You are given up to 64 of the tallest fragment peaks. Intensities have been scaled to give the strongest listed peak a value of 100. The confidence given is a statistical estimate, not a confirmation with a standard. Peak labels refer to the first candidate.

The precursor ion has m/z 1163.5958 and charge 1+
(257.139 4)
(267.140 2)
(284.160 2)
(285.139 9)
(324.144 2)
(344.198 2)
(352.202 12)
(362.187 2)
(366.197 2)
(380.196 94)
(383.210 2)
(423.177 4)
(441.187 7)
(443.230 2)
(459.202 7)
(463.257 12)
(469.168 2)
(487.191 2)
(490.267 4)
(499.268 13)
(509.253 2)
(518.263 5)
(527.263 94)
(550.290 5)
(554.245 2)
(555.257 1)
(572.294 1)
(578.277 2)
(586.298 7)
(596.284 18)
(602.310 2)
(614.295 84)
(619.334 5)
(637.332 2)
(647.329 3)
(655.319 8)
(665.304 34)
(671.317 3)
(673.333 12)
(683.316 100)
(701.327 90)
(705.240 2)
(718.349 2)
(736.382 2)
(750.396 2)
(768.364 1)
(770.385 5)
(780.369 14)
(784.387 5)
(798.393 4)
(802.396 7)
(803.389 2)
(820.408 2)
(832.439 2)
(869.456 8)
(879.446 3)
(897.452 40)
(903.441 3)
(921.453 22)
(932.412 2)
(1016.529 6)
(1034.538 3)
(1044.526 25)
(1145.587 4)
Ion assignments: 257.139 int. HF-CO; 267.140 y2; 284.160 int. SPV; 285.139 int. HF; 344.198 int. PVF; 352.202 a3; 366.197 y3; 380.196 b3; 459.202 int. HFSS; 463.257 y4; 499.268 a4; 527.263 b4; 550.290 y5; 586.298 a5; 596.284 b5-H2O; 614.295 b5; 637.332 y6; 673.333 a6; 683.316 b6-H2O; 701.327 b6; 770.385 a7; 780.369 b7-H2O; 784.387 y7; 798.393 b7; 869.456 a8; 879.446 b8-H2O; 897.452 b8; 903.441 y8-H2O; 921.453 y8; 1016.529 y9-H2O; 1034.538 y9; 1044.526 b9; 1145.587 prec-H2O
Interpretation: [Acetyl]-SIHFSSPVFT
Conf.: 0.99
Modifications: acetylation on the N-terminus; Precursor error: +19.5 ppm; Cleavages seen: 9 of 9; From protein: Keratin, type II cytoskeletal 7 (KRT7, P08729); Location: 2-11; Taxon: Homo sapiens; Neutral mass: 1162.589 Da

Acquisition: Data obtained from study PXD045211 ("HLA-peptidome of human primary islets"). Sample source (organism): Homo sapiens. Experimental condition: material: pancreatic islets; clinical group: non-diabetic donor; treatment: none (untreated); extract: HLA class I-bound peptides (W6/32 immunoprecipitation). Peptides analyzed as is, no protease digest. The data come from timsTOF SCP.